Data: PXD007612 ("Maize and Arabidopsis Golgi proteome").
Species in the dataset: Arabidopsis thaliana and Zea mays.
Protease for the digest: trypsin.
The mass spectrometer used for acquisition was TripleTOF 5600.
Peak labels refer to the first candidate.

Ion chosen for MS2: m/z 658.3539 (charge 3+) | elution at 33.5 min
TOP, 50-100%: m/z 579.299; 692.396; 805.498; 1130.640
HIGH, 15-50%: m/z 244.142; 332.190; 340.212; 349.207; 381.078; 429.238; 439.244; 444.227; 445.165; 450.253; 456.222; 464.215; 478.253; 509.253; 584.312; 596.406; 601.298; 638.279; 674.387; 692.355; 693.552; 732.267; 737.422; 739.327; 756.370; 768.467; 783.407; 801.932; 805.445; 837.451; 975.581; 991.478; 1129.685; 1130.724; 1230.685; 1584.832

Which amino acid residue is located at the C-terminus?
Lysine [K].

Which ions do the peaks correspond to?
349.207 y3, 478.253 y4, 579.299 y5, 692.396 y6, 805.445 y7, 975.581 y9, 1129.685 y11, 1230.685 y12, 737.422 y14 2+, 801.932 y15 2+, 837.451 y16 2+, 332.190 y3-NH3, 674.387 y6-H2O, 1584.832 y15-H2O

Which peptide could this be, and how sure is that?
VAEAEDKTPGGLILTETTK
Chance of being right: 99%